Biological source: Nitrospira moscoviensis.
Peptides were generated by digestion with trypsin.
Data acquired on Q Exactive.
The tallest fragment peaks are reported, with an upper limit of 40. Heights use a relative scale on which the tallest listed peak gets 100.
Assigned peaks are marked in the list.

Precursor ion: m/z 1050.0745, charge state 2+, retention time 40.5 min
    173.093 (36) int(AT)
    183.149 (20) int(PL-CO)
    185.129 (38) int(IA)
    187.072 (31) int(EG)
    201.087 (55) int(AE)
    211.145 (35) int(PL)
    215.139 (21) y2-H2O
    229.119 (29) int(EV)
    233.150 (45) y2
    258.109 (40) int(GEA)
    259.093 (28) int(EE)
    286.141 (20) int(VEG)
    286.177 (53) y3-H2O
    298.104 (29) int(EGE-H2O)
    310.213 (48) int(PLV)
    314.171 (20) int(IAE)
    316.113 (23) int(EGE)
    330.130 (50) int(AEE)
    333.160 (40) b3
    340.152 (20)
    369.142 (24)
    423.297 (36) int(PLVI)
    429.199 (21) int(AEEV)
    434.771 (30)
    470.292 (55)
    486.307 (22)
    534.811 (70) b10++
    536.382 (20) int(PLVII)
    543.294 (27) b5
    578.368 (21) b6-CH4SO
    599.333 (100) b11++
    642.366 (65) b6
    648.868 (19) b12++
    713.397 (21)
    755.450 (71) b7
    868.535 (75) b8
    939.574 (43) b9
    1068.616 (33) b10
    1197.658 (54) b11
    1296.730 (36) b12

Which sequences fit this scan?
M[+15.9949]GKPLVIIAEEVEGEALATL - 99%

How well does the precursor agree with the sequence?
The expected m/z is 1050.0689, making the error +5.4 ppm.

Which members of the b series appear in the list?
b3, b5, b6, b7, b8, b9, b10, b11 and b12.

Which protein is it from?
Chaperonin GroEL (groEL, A0A0K2G9S5), residues 242 to 261.